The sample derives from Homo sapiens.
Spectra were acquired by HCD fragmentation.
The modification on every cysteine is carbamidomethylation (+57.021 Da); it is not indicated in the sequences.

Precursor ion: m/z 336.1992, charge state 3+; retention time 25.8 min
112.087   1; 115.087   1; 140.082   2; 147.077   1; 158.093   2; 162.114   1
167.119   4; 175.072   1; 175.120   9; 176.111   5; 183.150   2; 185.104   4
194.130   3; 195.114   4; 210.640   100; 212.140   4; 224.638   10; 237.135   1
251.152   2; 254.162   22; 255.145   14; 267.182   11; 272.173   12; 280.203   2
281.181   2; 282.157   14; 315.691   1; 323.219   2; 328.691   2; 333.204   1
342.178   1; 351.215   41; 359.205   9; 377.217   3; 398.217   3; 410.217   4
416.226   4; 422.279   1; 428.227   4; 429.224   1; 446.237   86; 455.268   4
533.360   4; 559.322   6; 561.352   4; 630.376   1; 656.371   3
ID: PRPPISSPR
Match confidence: firm
Formula: C44H75N15O12
Precursor mass error: +3.8 ppm
Intensity explained: 62%
Cleavages seen: 8 of 8
Protein match: Rab11 family-interacting protein 1 (RAB11FIP1, Q6WKZ4)
Position in protein: 523-531
Species: Homo sapiens
Order not fixed by the main ion series: none
Fragment assignments: imm(R-NH3) 112.087, int SS-CO 147.077, y1-NH3+ 158.093, int PP-CO 167.119, int SS 175.072, y1+ 175.120, b3++ 176.111, int PP 195.114, b4++ 224.638, b2-NH3+ 237.135, b2+ 254.162, y2-NH3+ 255.145, y2+ 272.173, b5++ 281.181, b6-H2O++ 315.691, a3+ 323.219, y6++ 328.691, b3-H2O+ 333.204, y3-NH3+ 342.178, b3+ 351.215, y3+ 359.205, y7++ 377.217, y4-H2O+ 428.227, y4+ 446.237, y8++ 455.268, a5+ 533.360, y5+ 559.322, b5+ 561.352, b6-H2O+ 630.376, y6+ 656.371